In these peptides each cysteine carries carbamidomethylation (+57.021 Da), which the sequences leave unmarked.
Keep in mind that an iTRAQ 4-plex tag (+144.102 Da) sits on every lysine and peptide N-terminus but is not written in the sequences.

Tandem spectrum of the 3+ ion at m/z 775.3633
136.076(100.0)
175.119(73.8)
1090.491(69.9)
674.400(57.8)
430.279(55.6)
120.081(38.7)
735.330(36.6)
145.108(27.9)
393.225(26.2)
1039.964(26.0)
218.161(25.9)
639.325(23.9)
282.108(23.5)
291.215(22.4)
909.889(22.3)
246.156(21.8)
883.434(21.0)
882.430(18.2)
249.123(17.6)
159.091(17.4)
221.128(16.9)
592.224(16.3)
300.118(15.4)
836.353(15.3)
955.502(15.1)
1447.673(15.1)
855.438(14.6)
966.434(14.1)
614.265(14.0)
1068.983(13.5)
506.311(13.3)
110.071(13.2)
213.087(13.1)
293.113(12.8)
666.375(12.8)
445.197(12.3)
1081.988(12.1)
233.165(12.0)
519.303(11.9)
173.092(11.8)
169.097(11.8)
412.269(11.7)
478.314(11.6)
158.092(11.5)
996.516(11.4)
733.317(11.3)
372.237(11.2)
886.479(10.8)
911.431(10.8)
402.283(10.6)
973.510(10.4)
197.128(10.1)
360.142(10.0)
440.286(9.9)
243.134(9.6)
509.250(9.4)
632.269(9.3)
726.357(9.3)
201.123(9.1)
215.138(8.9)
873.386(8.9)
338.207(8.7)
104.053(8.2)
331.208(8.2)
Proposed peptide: TFIFSDLEYMGQSPGFYR and a sodium ion in place of a proton (+21.982 Da), position not fixed by the fragments (0.90)
Protein: Tryptophan--tRNA ligase, cytoplasmic (Wars1, P32921)
Neutral mass: 2323.068 Da
Fragment annotation:
- 104.053: Imm-M
- 120.081: Imm-F
- 136.076: Imm-Y
- 145.108: whole tag
- 158.092: y(1)-NH3
- 175.119: y(1)
- 218.161: a(1)
- 246.156: b(1)
- 393.225: b(2)
- 478.314: a(3)
- 506.311: b(3)
- 639.325: y(5)
- 726.357: y(6)
- 735.330: y(12) 2+
- 836.353: y(14) 2+
- 855.438: b(6)
- 909.889: y(15) 2+
- 911.431: y(8)
- 966.434: y(16) 2+
- 1039.964: y(17) 2+

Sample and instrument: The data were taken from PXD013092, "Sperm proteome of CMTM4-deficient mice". Origin (species): Mus musculus. Conditions of this sample: material: sperm; itraq mix: Cmtm4 knockout and wild type. Enzyme used for proteolysis: trypsin. What were the spectra measured on? Q Exactive.